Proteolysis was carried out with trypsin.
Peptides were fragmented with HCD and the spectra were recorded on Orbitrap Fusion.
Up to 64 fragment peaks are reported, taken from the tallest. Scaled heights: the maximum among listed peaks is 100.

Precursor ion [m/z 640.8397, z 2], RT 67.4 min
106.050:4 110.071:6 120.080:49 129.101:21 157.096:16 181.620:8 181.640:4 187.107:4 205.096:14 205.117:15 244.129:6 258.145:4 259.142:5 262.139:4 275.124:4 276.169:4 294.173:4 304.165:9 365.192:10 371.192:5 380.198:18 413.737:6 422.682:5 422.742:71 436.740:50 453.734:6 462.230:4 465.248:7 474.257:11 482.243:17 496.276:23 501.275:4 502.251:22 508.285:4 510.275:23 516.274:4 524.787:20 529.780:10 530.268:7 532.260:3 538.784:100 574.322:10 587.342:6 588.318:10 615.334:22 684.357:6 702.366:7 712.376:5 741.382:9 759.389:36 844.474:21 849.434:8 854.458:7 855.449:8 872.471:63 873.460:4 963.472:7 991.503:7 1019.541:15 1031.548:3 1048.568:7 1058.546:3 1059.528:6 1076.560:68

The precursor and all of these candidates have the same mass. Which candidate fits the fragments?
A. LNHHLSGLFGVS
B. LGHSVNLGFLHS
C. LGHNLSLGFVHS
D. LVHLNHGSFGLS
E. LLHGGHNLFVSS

LNHHLSGLFGVS, labeled A. The b and y ions that match come to 16 for A, 2 for B, 2 for C, 2 for D and 4 for E.

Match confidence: firm
Fragment ions: 106.050 y_1+, 205.117 y_2+, 262.139 y_3+, 365.192 b_3+, 502.251 b_4+, 615.334 b_5+, 702.366 b_6+, 759.389 b_7+, 380.198 b_7++, 872.471 b_8+, 436.740 b_8++, 1019.541 b_9+, 510.275 b_9++, 1076.560 b_10+, 538.784 b_10++, 588.318 b_11++, 187.107 y_2-H2O+, 244.129 y_3-H2O+, 684.357 b_6-H2O+, 741.382 b_7-H2O+, 371.192 b_7-H2O++, 854.458 b_8-H2O+, 855.449 b_8-NH3+, 1058.546 b_10-H2O+, 1059.528 b_10-NH3+, 529.780 b_10-H2O++, 530.268 b_10-NH3++, 474.257 a_4+, 587.342 a_5+, 844.474 a_8+, 1048.568 a_10+, 129.101 internal-GV-CO, 157.096 internal-GV, 205.096 internal-FG, 258.145 internal-LSG, 275.124 internal-HH, 304.165 internal-FGV, 110.071 immonium H, 120.080 immonium F